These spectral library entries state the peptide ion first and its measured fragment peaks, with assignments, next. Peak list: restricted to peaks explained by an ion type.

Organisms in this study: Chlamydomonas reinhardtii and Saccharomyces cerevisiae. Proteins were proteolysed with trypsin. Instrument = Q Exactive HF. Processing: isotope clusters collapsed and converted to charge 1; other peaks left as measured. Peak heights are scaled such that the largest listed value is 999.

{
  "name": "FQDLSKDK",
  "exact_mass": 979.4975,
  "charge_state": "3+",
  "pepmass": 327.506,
  "mass_to_charge": [84.045, 84.081, 86.097, 101.071, 120.081, 129.102, 130.086, 147.113, 173.128, 201.123, 216.134, 229.117, 244.092, 244.129, 262.140, 295.679, 331.161, 390.238, 391.161, 408.218, 459.255, 477.267, 590.348, 816.414],
  "rel": [38, 260, 450, 25, 999, 456, 286, 140, 18, 115, 81, 14, 33, 35, 106, 26, 30, 27, 32, 68, 17, 155, 25, 94],
  "ion": ["imm Q-NH3", "imm K-NH3", "imm L/I", "imm Q", "imm F", "y(1)-H2O", "y(1)-NH3", "y(1)", "internal LS-CO", "internal LS", "internal SK", "internal DL", "internal QD", "y(2)-H2O", "y(2)", "y(5)++", "internal SKD", "y(3)", "b(3)", "y(7)-H2O++", "y(4)-H2O", "y(4)", "y(5)", "y(7)-NH3"]
}
Assignment confidence: firm

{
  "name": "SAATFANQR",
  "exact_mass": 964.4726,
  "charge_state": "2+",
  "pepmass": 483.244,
  "mass_to_charge": [74.061, 84.045, 87.056, 101.071, 112.087, 120.081, 131.082, 145.097, 158.093, 159.077, 173.092, 175.119, 212.103, 219.113, 221.129, 226.120, 230.114, 231.114, 244.129, 249.123, 286.149, 303.178, 313.152, 331.161, 400.194, 417.220, 474.242, 488.257, 635.326, 736.373, 789.401, 807.411],
  "rel": [82, 168, 65, 128, 59, 517, 689, 144, 51, 999, 176, 358, 60, 40, 123, 51, 305, 44, 75, 53, 75, 69, 99, 65, 43, 216, 43, 585, 765, 435, 238, 325],
  "ion": ["imm T", "imm Q-NH3", "imm N", "imm Q", "imm R-NH3", "imm F", "a(2)", "internal AT-CO", "y(1)-NH3", "b(2)", "internal AT", "y(1)", "b(3)-H2O", "internal FA", "internal TF-CO", "internal AAT-H2O", "b(3)", "internal TF-H2O", "internal AAT", "internal TF", "y(2)-NH3", "y(2)", "b(4)-H2O", "b(4)", "y(3)-NH3", "y(3)", "parent-H2O++", "y(4)", "y(5)", "y(6)", "y(7)-H2O", "y(7)"]
}
Assignment confidence: firm